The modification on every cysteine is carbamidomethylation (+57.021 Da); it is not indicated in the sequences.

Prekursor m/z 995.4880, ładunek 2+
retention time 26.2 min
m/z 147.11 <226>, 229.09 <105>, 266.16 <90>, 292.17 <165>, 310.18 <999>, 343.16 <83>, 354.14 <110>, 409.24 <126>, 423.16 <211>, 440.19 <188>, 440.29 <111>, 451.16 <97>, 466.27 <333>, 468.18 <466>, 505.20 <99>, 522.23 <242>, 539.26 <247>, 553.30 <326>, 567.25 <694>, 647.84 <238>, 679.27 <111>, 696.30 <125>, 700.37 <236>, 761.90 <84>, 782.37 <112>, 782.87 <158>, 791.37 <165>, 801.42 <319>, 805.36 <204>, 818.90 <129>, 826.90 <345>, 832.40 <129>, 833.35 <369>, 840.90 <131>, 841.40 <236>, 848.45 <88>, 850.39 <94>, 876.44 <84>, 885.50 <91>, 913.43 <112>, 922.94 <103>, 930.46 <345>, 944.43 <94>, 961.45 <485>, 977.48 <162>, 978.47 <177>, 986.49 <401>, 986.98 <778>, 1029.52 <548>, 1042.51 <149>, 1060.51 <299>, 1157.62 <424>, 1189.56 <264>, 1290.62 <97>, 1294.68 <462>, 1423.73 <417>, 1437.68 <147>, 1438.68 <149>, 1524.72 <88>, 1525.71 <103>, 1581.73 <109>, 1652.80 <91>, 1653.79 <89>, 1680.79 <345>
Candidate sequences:
#1 [Gln->pyro-Glu]-QQNNVEHKVETFSGVYK (prob. 0.99)
Mods: cyclisation to pyroglutamate on the N-terminus
Elemental formula: C88H132N24O29
Theoretical neutral mass: 1988.9592 Da
Explained intensity: 83%
Bond coverage: 14 of 16
Protein: Small ribosomal subunit protein eS7 (RPS7, P62081)
Measured neutral mass: 1988.961 Da
Peak assignments: 310.18 (y2); 986.98 (precursor-NH3(2+)); 567.25 (b5); 1029.52 (y9); 961.45 (b8); 468.18 (b4); 1294.68 (y11); 1157.62 (y10); 1423.73 (y12); 986.49 (precursor-H2O(2+)); 833.35 (b7); 930.46 (y8); 1680.79 (b15); 466.27 (y4); 553.30 (y5); 1060.51 (b9); 1189.56 (b10); 539.26 (a5); 647.84 (y11(2+)); 700.37 (y6); 841.40 (b15(2+) 13C); 147.11 (y1); 805.36 (a7); 440.19 (a4); 791.37 (b14(2+)); 292.17 (y2-H2O); 782.87 (b14-H2O(2+) 13C); 1438.68 (b12 13C); 1042.51 (b9-H2O); 1437.68 (b12); 840.90 (b15(2+)); 409.24 (y3); 696.30 (b6); 913.43 (y8-NH3); 782.37 (b14-H2O(2+)); 679.27 (b6-NH3); 354.14 (b3); 1581.73 (b14); 229.09 (int NN); 1525.71 (b13 13C); 451.16 (b4-NH3); 944.43 (b8-NH3); 1652.80 (a15); 266.16 (int HK); 1524.72 (b13); 761.90 (y13(2+)); 343.16 (int NVE)

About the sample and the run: The sample under study is from Homo sapiens. Which fragmentation method? HCD.